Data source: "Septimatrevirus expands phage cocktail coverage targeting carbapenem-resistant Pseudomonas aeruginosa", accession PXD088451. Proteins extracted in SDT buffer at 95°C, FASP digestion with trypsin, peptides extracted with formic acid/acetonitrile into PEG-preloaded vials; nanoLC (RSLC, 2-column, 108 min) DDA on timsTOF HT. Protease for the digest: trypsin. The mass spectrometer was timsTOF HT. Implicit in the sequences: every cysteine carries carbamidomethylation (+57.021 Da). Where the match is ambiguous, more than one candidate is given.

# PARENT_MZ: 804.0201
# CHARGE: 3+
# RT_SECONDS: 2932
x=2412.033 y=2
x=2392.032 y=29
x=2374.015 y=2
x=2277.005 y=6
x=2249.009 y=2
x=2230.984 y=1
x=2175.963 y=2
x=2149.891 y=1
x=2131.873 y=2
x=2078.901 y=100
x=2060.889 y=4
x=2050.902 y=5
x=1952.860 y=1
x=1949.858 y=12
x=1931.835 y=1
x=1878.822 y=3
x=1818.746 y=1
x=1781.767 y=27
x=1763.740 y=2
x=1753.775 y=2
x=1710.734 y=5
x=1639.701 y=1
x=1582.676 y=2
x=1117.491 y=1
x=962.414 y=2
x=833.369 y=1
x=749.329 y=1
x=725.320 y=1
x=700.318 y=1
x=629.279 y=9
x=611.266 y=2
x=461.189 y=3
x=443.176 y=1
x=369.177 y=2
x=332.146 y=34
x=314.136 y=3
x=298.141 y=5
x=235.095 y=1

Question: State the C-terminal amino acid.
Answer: It is aspartate (D).

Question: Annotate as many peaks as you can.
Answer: y2 at 235.10 | y3 at 332.15 | y4 at 461.19 | y6 at 629.28 | y7 at 700.32 | y20 at 2149.89 | b7 at 833.37 | b8 at 962.41 | b13 at 1582.68 | b14 at 1639.70 | b15 at 1710.73 | b16 at 1781.77 | b17 at 1878.82 | b18 at 1949.86 | b19 at 2078.90 | b20 at 2175.96 | b21 at 2277.01 | y3-H2O at 314.14 | y4-H2O at 443.18 | y6-H2O at 611.27 | y20-H2O at 2131.87 | b18-H2O at 1931.84 | b19-H2O at 2060.89 | a16 at 1753.78 | a19 at 2050.90 | a21 at 2249.01 | internal PAE at 298.14 | internal APAE at 369.18

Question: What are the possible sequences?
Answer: FLGEEEQEPEHQEGAAPAEPTD (99%)

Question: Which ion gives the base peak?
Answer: The m/z 2078.901 peak is b19, meaning the first 19 residues (FLGEEEQEPEHQEGAAPAE), charge 1+.

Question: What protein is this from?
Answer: Virion protein (A0A6M4B745, Pseudomonas phage), residues 234 to 255.

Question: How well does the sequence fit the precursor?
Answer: From the calculated m/z, 804.0154, an error of +5.8 ppm follows.